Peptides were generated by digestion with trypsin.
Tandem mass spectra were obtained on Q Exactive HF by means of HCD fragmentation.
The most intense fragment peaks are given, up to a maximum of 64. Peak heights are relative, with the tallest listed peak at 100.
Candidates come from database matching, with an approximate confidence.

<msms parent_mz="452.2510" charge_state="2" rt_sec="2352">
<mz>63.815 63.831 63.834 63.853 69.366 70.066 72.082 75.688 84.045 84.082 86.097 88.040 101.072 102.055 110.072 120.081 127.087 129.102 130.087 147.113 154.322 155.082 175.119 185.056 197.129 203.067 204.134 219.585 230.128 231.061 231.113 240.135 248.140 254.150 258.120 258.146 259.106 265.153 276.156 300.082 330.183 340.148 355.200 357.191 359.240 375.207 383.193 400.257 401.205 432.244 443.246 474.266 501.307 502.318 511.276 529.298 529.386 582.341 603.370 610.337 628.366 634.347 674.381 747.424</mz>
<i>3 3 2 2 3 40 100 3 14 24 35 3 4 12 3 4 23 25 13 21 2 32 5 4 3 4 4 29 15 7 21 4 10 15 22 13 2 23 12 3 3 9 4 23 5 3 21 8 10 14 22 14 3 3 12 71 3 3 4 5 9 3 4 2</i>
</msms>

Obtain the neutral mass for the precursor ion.
Neutral mass = 2 × (m/z − 1.00728) = 902.487 Da.

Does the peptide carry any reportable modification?
The answer is no.

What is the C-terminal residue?
It is lysine (K).

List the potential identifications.
- QFVPGVEK (fairly confident, 95%)

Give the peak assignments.
- Imm-P, 70.066
- Imm-V, 72.082
- Imm-E-H2O, 84.045
- Imm-K-NH3, 84.082
- a1, 101.072
- Imm-E, 102.055
- Imm-F, 120.081
- int PG-CO, 127.087
- y1-H2O, 129.102
- y1-NH3, 130.087
- y1, 147.113
- int PG, 155.082
- int VP, 197.129
- a2, 248.140
- int VPG, 254.150
- b2-H2O, 258.120
- y2-H2O, 258.146
- b2-NH3, 259.106
- y5²⁺, 265.153
- y2, 276.156
- b3-H2O, 357.191
- b3, 375.207
- int PGVE, 383.193
- y4, 432.244
- prec-H2O²⁺, 443.246
- y5, 529.298
- b6-H2O, 610.337
- y6, 628.366